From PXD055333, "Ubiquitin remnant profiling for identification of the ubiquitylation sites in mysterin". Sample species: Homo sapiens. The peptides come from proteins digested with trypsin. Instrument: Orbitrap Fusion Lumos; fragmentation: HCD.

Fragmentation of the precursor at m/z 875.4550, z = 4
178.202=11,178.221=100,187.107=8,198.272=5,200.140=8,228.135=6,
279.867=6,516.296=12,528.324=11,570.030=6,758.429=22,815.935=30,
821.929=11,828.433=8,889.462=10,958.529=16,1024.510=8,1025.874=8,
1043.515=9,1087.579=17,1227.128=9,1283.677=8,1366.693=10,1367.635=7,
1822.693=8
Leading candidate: DVPLHALYDNVEK[GG]LFPGFEIETVK[GG]NNLR
Posterior probability: 0.35
Measured neutral mass: 3497.791 Da
Marked peaks: 516.296 -> y4, 758.429 -> y5, 958.529 -> y7, 1087.579 -> y8, 815.935 -> y13 2+, 889.462 -> y14 2+, 821.929 -> y26 4+, 1024.510 -> b9, 187.107 -> a2